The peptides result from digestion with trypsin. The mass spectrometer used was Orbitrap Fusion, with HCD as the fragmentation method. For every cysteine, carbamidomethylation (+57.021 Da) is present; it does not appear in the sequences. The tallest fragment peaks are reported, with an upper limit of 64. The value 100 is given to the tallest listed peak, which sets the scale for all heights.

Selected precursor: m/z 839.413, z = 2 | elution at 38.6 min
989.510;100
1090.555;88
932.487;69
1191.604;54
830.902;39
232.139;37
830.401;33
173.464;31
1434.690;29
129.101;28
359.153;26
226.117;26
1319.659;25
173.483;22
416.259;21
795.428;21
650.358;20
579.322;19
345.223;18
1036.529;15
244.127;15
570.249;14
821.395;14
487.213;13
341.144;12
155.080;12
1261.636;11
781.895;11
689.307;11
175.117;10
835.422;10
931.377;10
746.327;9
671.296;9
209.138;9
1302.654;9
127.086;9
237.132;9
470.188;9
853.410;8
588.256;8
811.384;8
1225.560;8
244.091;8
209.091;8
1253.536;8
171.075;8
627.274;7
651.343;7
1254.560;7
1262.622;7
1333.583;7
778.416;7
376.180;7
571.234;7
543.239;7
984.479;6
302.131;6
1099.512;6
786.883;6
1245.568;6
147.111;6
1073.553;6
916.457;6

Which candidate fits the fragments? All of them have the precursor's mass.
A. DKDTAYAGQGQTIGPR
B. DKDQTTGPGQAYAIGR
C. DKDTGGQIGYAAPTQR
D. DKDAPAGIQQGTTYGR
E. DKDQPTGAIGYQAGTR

B

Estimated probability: 99%
Ions assigned: {"y10": 989.510, "y11": 1090.555, "y9": 932.487, "y12": 1191.604, "parent-17(2+)": 830.902, "y2": 232.139, "parent-18(2+)": 830.401, "y14": 1434.690, "b3": 359.153, "b2-18": 226.117, "y13": 1319.659, "y4": 416.259, "y6": 650.358, "y5": 579.322, "y3": 345.223, "b2": 244.127, "b5-18": 570.249, "b4": 487.213, "b3-18": 341.144, "internal-GP": 155.080, "y15(2+)": 781.895, "b6": 689.307, "y1": 175.117, "b7": 746.327, "b6-18": 671.296, "internal-GP-28": 127.086, "b4-17": 470.188, "b5": 588.256, "internal-DQ": 244.091, "b13": 1333.583, "y7": 778.416, "b5-17": 571.234}